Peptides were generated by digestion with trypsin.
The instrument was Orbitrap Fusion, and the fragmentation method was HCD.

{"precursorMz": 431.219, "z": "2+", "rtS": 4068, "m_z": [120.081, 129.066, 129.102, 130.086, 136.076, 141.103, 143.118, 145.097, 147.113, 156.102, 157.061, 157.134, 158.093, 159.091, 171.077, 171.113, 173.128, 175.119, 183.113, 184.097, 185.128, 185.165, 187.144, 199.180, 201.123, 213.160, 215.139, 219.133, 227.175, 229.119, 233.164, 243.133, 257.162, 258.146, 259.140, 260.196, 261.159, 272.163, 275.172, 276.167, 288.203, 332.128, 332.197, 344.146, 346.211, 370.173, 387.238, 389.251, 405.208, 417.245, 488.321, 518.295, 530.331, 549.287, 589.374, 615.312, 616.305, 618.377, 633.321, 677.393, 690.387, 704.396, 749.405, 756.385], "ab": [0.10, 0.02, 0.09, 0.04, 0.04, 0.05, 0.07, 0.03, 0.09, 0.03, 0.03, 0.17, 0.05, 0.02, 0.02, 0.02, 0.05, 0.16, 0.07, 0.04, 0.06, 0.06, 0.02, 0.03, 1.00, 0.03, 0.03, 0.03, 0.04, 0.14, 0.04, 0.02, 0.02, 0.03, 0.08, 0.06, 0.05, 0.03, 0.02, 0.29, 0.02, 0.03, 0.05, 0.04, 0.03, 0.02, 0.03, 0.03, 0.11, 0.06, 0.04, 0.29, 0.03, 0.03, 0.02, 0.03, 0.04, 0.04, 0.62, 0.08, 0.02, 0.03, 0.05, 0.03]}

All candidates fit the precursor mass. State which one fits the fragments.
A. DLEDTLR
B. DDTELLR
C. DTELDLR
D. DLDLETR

D, which is DLDLETR.

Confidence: 0.98
Annotation: 175.119 -> y1, 276.167 -> y2, 405.208 -> y3, 518.295 -> y4, 633.321 -> y5, 229.119 -> b2, 344.146 -> b3, 158.093 -> y1-NH3, 259.140 -> y2-NH3, 615.312 -> y5-H2O, 201.123 -> a2, 215.139 -> internal LE-CO, 243.133 -> internal LE